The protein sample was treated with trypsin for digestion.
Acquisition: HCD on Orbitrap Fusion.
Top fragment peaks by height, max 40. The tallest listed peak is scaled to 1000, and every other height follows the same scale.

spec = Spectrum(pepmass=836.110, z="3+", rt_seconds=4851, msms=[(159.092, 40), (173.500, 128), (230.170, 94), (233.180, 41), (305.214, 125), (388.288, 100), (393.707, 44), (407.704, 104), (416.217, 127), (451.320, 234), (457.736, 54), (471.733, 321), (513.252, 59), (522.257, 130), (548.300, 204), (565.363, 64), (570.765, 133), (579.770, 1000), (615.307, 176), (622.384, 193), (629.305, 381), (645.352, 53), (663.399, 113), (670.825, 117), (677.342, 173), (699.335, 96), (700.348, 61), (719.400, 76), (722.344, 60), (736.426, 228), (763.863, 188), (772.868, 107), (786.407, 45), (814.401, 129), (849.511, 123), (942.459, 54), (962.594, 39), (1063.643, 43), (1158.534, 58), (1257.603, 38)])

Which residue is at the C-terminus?
Lysine, K.

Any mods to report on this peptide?
Yes, as follows: a TMTpro tag on the N-terminus and a TMTpro tag on K16.

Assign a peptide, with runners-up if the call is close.
[TMTpro]-QDEHQTDVWTLLNGNK[TMTpro]
Probability: 99%
Alternatives: none close

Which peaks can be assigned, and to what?
| m/z | ion |
|---|---|
| 159.092 | Imm-W |
| 305.214 | cleaved tag |
| 407.704 | b4++ |
| 451.320 | y1 |
| 471.733 | b5++ |
| 513.252 | b6-H2O++ |
| 522.257 | b6++ |
| 548.300 | b2 |
| 565.363 | y2 |
| 570.765 | b7-H2O++ |
| 579.770 | b7++ |
| 622.384 | y3 |
| 629.305 | b8++ |
| 677.342 | b3 |
| 719.400 | y4-NH3 |
| 722.344 | b9++ |
| 736.426 | y4 |
| 763.863 | b10-H2O++ |
| 772.868 | b10++ |
| 786.407 | a4 |
| 814.401 | b4 |
| 849.511 | y5 |
| 942.459 | b5 |
| 962.594 | y6 |
| 1063.643 | y7 |
| 1158.534 | b7 |
| 1257.603 | b8 |

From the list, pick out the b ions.
b2, b3, b4, b5, b6, b7, b8, b9 and b10.

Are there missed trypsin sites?
Zero.

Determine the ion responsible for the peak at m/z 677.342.
The peak at m/z 677.342 belongs to b3, i.e. the first 3 residues (QDE), charge 1+.

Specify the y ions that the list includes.
y1, y2, y3, y4, y5, y6 and y7.